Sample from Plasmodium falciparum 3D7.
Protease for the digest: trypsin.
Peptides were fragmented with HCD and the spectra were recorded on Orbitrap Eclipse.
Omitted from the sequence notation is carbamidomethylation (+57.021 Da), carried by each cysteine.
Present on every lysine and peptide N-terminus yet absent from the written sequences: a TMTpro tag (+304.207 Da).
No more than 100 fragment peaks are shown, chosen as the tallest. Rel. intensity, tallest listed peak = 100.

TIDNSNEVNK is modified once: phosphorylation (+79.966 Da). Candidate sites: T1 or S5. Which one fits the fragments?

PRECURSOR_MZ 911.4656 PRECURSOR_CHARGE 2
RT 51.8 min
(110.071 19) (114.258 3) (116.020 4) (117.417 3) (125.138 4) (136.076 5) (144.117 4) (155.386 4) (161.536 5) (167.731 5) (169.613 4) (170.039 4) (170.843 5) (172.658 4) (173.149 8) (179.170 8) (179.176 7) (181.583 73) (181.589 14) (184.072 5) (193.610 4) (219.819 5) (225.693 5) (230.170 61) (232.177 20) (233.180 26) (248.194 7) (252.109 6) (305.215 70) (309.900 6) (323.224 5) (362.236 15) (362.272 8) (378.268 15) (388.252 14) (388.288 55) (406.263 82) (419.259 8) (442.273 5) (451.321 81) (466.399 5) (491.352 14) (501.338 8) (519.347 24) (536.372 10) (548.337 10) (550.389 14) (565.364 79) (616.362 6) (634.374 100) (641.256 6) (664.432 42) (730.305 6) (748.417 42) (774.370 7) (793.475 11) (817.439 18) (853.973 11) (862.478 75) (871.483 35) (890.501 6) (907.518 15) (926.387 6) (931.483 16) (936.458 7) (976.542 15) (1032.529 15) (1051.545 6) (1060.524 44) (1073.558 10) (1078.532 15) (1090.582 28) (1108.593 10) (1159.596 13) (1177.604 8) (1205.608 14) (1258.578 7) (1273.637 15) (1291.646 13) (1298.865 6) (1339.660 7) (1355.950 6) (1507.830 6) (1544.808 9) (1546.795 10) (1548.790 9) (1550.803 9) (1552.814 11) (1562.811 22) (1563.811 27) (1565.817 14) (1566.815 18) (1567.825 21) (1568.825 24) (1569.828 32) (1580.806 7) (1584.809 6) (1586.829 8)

Looking at b1 at 406.263, b3 at 634.374 and b4 at 748.417, the match is with S5, not with T1. The position is S5, as in TIDNS[Phospho]NEVNK.

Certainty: 99%
Peaks accounted for: 451.321 y1, 565.364 y2, 664.432 y3, 793.475 y4, 907.518 y5, 406.263 b1, 519.347 b2, 634.374 b3, 748.417 b4, 548.337 y2-NH3, 976.542 y6-H3PO4, 1090.582 y7-H3PO4, 1205.608 y8-H3PO4, 501.338 b2-H2O, 616.362 b3-H2O, 817.439 b5-H3PO4, 931.483 b6-H3PO4, 1060.524 b7-H3PO4, 1159.596 b8-H3PO4, 1273.637 b9-H3PO4, 378.268 a1, 491.352 a2, 862.478 precursor-H3PO4²⁺, 305.215 whole tag